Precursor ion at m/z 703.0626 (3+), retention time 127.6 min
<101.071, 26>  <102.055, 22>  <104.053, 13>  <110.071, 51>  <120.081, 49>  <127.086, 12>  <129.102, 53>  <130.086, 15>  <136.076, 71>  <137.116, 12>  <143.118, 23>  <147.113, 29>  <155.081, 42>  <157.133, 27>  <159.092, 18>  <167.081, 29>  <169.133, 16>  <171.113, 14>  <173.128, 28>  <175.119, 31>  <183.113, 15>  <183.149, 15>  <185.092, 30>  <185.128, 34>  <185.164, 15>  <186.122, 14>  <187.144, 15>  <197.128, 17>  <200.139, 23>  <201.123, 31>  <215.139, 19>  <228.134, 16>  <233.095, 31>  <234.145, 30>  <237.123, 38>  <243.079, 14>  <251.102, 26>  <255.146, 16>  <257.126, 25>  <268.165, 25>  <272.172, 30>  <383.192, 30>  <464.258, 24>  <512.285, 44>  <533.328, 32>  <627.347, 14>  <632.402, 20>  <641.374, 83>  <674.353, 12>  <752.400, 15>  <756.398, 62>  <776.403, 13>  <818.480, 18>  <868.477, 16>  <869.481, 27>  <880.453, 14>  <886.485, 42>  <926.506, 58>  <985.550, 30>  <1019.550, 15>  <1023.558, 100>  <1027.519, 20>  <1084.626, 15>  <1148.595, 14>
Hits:
1. VTQQGLKMVVPGLDGAQIPR: very strong, 99%
Modifications: none | Molecular formula: C92H159N27O27S | Calculated mass: 2106.1619 Da | Precursor mass error: +1.9 ppm | Bonds covered: 11 of 19 | Taxon: Homo sapiens | Measured neutral mass: 2106.166 Da | Order not shown by the fragments: V1-T2, Q3-L6, K7-M8, G15-I18
Peaks accounted for:
imm. Q 101.071
imm. M 104.053
a2 173.128
y1 175.119
b2-H2O 183.113
b2 201.123
y2-NH3 255.146
GAQ internal 257.126
PGL internal 268.165
y2 272.172
PGLD internal 383.192
y10(2+) 512.285
b6 627.347
y6 641.374
y7 756.398
b8-H2O 868.477
y8 869.481
b8 886.485
y9 926.506
b9 985.550
y10 1023.558
b10 1084.626

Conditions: Taxon: Homo sapiens. Sample conditions: material: breast tumour tissue (FFPE) spiked with super-SILAC mix. Enzyme: trypsin. For these spectra the fragmentation method was HCD.